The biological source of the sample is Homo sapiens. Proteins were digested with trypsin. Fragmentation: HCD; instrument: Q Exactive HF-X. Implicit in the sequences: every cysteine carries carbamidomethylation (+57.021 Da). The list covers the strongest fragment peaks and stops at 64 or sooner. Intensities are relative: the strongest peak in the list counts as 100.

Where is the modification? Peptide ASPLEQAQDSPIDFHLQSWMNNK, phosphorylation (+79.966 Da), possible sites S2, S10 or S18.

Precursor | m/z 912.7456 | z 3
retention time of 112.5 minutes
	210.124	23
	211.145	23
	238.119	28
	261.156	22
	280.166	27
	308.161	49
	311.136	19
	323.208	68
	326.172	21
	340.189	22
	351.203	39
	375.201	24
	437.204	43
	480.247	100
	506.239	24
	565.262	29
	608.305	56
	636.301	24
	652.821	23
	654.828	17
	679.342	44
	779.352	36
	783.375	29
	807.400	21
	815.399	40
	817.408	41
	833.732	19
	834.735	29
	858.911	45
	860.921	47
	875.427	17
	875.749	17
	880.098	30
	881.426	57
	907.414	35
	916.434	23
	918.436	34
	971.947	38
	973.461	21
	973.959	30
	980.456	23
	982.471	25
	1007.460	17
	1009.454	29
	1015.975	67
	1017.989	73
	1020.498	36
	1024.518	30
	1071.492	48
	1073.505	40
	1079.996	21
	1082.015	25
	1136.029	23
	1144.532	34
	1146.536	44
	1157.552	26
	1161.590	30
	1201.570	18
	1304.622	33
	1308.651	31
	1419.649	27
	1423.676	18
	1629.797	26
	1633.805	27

AS(+79.97)PLEQAQDSPIDFHLQSWMNNK, with S2 as the site. Looking at y14^2 at 858.911, y17^2 at 1015.975 and y19^2 at 1144.532, the match is with S2, not with S10. The fragment evidence, y13^2 at 815.399, y14^2 at 858.911 and y17^2 at 1015.975, agrees with S2 but not with S18.

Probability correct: 0.99
Fragment annotation:
  211.145 internal-PL
  238.119 b3-H3PO4
  261.156 y2
  326.172 internal-PID
  340.189 internal-PLE
  351.203 b4-H3PO4
  375.201 y3
  480.247 b5-H3PO4
  506.239 y4
  608.305 b6-H3PO4
  652.821 y10^2
  679.342 b7-H3PO4
  779.352 y6
  807.400 b8-H3PO4
  815.399 y13^2
  858.911 y14^2
  880.098 p-H3PO4^3
  907.414 y7
  916.434 y15^2
  971.947 y16-NH3^2
  973.959 b18-H3PO4^2
  980.456 y16^2
  1007.460 y17-NH3^2
  1009.454 b10-H3PO4
  1015.975 y17^2
  1020.498 y8
  1071.492 y18-NH3^2
  1079.996 y18^2
  1136.029 y19-NH3^2
  1144.532 y19^2
  1157.552 y9
  1304.622 y10
  1419.649 y11
  1629.797 y13